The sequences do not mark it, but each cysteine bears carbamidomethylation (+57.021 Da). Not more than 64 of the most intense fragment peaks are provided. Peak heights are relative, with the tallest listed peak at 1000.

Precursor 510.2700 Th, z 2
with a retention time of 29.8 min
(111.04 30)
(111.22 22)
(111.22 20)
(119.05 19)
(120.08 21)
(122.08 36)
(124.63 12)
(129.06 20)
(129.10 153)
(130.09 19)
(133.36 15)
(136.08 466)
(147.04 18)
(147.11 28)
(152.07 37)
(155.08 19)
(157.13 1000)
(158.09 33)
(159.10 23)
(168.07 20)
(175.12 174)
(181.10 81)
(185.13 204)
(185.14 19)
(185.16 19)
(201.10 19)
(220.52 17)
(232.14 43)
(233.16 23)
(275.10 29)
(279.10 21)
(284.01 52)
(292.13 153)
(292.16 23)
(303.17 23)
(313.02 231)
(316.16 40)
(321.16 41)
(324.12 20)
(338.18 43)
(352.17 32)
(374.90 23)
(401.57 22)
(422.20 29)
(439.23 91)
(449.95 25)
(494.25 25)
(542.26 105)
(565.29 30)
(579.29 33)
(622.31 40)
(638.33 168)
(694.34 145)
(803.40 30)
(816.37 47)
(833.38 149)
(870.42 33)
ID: (+43.01)-LPAGQATYR (prob. 90%)
Formula: C44H70N14O14; Precursor mass error: +5.7 ppm; Matched intensity: 28%; Backbone bonds with an ion: 4 of 8; From protein: Cysteine-rich protein 2-binding protein (KAT14, Q9H8E8); Order not shown by the fragments: L1-G4, Q5-A6
Assignments:
- y1, 175.12
- y2, 338.18
- y3, 439.23
- y5, 638.33
- y1-NH3, 158.09
- y2-NH3, 321.16
- y3-NH3, 422.20
- a1, 129.10
- imm Y, 136.08

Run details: Sample: Homo sapiens. Enzyme used for proteolysis: trypsin. Frag. method: HCD.